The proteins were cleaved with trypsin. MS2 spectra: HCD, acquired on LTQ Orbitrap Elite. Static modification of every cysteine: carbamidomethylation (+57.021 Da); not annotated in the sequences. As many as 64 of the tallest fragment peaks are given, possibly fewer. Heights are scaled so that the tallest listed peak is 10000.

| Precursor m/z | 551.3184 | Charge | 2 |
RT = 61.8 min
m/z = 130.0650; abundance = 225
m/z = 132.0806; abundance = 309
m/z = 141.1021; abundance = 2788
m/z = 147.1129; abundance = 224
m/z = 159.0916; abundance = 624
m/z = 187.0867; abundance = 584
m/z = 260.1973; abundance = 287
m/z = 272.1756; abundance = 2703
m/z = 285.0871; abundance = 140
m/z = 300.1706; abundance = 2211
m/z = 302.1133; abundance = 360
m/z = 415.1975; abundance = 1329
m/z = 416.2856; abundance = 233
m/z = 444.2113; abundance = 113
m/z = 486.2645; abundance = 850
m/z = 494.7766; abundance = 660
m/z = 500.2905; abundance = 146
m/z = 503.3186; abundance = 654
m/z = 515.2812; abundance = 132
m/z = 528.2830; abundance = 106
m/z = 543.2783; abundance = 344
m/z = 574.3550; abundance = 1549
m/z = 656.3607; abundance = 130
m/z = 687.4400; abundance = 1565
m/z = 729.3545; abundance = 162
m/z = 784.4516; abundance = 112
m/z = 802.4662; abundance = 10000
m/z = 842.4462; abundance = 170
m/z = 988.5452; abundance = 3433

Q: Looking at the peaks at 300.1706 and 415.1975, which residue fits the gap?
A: A gap of 115.0269 fits aspartate (D), residue mass 115.0269.

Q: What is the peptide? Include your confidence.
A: IWDLASGVLK
Conf.: secure
Next best: none

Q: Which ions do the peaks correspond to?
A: [(802.4662, "y(8)+"), (988.5452, "y(9)+"), (272.1756, "a(2)+"), (300.1706, "b(2)+"), (687.4400, "y(7)+"), (574.3550, "y(6)+"), (415.1975, "b(3)+"), (486.2645, "y(9)-NH3++"), (494.7766, "y(9)++"), (503.3186, "y(5)+"), (159.0916, "imm W"), (302.1133, "internal WD"), (260.1973, "y(2)+"), (416.2856, "y(4)+"), (147.1129, "y(1)+"), (842.4462, "b(8)+"), (500.2905, "a(4)+"), (784.4516, "y(8)-H2O+"), (528.2830, "b(4)+")]

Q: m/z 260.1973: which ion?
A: Identity of m/z 260.1973: y(2)+ - the last 2 residues (LK), charge 1+.

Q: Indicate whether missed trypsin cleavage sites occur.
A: It has none.